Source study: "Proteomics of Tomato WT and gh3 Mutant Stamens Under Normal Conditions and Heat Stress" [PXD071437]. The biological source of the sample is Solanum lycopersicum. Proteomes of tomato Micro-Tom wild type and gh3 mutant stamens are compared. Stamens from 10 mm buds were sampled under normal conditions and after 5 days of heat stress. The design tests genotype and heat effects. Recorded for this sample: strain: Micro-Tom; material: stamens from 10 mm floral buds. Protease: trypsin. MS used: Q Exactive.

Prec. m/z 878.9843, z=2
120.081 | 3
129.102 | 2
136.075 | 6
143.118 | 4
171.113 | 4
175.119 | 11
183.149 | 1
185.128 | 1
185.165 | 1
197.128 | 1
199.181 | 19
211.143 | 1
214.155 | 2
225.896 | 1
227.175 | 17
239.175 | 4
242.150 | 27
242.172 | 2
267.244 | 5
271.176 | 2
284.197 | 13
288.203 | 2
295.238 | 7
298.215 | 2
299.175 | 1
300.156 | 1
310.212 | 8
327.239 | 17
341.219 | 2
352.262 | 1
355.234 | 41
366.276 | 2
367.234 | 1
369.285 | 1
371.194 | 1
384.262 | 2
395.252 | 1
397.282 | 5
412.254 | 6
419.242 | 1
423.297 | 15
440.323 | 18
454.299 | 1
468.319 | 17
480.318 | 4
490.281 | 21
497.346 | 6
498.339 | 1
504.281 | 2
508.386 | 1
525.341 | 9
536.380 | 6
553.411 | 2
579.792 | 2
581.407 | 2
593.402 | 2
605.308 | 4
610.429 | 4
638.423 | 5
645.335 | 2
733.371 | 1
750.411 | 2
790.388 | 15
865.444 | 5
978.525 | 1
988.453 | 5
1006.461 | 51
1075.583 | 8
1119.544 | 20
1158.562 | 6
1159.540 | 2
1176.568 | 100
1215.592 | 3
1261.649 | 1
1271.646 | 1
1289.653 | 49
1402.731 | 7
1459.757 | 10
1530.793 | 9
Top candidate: LLAGLLGIESGQDAMIR
Est. probability: 99%
Modified residues: none; Formula: C76H133N21O24S; Calculated mass: 1755.9553 Da; Explained intensity: 80%; Protein match: Uncharacterized protein (A0A3Q7ENG6); Residues: 202-218; Organism: Solanum lycopersicum; Measured neutral mass: 1755.954 Da; Residues the ladder does not order: E9-S10
Ion assignments:
175.12  y1
288.20  y2
419.24  y3
490.28  y4
605.31  y5
733.37  y6
790.39  y7
1006.46  y9
1119.54  y10
1176.57  y11
1289.65  y12
645.34  y12^2
1402.73  y13
1459.76  y14
1530.79  y15
227.18  b2
298.22  b3
355.23  b4
468.32  b5
581.41  b6
638.42  b7
271.18  y2-NH3
988.45  y9-H2O
1158.56  y11-H2O
1159.54  y11-NH3
1271.65  y12-H2O
199.18  a2
327.24  a4
440.32  a5
553.41  a6
610.43  a7
143.12  internal GL-CO
171.11  internal GL
185.13  internal LA
242.15  internal LAG
284.20  internal GLL
300.16  internal GIE
341.22  internal GLLG
397.28  internal LLGI
Further peaks fit a co-eluting peptide: TAGGPFITTSYDYDAPIDEYGLIR (3+), giving y6 750.41, y7 865.44, y8 978.53, y9 1075.58, y11 1261.65